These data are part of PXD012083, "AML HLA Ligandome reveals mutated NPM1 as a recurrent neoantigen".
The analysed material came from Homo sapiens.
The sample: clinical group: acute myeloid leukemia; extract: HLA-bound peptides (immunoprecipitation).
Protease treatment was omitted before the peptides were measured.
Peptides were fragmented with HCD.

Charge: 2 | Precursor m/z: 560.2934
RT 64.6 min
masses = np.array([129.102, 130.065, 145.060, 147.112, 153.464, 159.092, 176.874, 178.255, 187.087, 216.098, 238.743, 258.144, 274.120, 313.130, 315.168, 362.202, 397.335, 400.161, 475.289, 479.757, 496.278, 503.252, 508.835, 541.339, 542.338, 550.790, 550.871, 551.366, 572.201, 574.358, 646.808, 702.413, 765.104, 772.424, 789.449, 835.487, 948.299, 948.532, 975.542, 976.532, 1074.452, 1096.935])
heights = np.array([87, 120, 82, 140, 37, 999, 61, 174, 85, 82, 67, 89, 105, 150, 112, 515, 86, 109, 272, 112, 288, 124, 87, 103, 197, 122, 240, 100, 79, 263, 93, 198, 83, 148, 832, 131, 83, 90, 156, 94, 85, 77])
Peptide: GSWSQVLSQK (confident)
Elemental formula: C49H78N14O16 | Calculated monoisotopic mass: 1118.5720 Da | Backbone bonds with an ion: 7 of 9 | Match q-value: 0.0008 | From protein: tRNA (cytidine(32)/guanosine(34)-2'-O)-methyltransferase (FTSJ1, Q9UET6) | Protein's organism: Homo sapiens | Neutral mass: 1118.572 Da | Stretches of unproven order: G1-S2, S8-Q9
Fragment assignments:
mz,ion
129.102,y1-H2O
145.060,b2
147.112,y1
159.092,immonium W
216.098,internal SQ
258.144,y2-NH3
274.120,internal SW
313.130,b3-H2O
315.168,internal SQV
362.202,y3
400.161,b4-H2O
475.289,y4
479.757,y8-NH3^2+
574.358,y5
702.413,y6
772.424,y7-NH3
789.449,y7
975.542,y8